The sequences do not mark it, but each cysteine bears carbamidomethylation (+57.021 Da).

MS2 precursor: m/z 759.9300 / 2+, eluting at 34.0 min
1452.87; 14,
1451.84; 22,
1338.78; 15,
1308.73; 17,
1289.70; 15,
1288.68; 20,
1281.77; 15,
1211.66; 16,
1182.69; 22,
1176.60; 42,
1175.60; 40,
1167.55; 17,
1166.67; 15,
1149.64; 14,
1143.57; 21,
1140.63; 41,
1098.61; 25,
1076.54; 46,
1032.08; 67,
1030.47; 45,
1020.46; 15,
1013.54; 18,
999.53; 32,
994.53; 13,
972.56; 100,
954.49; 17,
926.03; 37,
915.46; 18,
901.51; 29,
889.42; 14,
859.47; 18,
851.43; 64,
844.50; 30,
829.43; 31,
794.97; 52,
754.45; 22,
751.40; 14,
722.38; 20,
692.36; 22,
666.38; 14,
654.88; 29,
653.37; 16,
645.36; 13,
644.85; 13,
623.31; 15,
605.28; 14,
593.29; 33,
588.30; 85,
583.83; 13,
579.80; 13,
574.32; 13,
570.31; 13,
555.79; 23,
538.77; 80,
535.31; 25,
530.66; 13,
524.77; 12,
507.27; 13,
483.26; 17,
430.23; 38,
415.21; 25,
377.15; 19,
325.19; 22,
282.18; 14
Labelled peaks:
623.31	b6
722.38	b7 +V
851.43	b8 +E
1076.54	b10 +PQ
538.77	b10²⁺
1175.60	b11 +V
588.30	b11²⁺
1288.68	b12 +I
644.85	b12²⁺
579.80	b11-NH3²⁺
325.19	int(PQV)
645.36	b12²⁺ iso1
1176.60	b11 iso1
Top hit: LDGHSIVEPQVIVL
Certainty: moderate, 65%
Competing matches: nothing close
Neutral mass: 1517.845 Da

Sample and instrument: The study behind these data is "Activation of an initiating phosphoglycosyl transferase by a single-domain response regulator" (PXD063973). Taxonomy: Myxococcus xanthus DK 1622. Experimental condition: strain: DK1622 background; material: cells. The proteins were cleaved with trypsin. The mass spectrometer used was Orbitrap Exploris 480, with HCD as the fragmentation method.